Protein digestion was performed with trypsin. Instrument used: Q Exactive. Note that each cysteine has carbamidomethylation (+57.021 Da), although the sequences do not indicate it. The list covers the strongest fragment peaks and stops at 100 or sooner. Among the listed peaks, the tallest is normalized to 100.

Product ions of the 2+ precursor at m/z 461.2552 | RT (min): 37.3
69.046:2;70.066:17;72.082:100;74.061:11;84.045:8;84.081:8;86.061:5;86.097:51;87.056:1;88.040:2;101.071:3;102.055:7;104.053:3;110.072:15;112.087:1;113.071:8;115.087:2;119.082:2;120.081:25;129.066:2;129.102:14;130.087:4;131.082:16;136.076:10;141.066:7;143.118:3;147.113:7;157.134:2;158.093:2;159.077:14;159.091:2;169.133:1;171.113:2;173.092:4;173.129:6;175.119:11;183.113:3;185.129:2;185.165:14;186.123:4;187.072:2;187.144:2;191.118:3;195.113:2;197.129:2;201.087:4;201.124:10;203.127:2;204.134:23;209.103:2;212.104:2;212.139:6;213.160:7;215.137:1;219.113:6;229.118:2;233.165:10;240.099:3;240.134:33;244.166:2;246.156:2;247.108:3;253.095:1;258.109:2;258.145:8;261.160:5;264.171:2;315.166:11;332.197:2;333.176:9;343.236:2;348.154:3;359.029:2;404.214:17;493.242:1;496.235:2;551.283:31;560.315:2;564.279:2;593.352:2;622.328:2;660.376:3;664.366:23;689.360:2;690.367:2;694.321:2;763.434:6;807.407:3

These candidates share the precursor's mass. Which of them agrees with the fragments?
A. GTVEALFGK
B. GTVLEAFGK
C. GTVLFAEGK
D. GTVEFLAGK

Pick C, GTVLFAEGK. Matched b and y ion counts: 6 for A, 7 for B, 9 for C and 6 for D.

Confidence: 99%
Annotation:
72.082	Imm-V
74.061	Imm-T
84.045	Imm-E-H2O
84.081	Imm-K-NH3
86.097	Imm-L/I
102.055	Imm-E
120.081	Imm-F
129.102	y1-H2O
130.087	y1-NH3
131.082	a2
141.066	b2-H2O
147.113	y1
159.077	b2
173.092	int AE-CO
173.129	int TV-CO
183.113	int TV-H2O
185.165	int VL-CO
186.123	y2-H2O
187.072	int EG
191.118	int FA-CO
201.087	int AE
201.124	int TV
204.134	y2
213.160	int VL
219.113	int FA
233.165	int LF-CO
240.099	int AEG-H2O
240.134	b3-H2O
258.109	int AEG
258.145	b3
261.160	int LF
315.166	y3-H2O
332.197	int LFA
333.176	y3
348.154	int FAE
404.214	y4
551.283	y5
664.366	y6
763.434	y7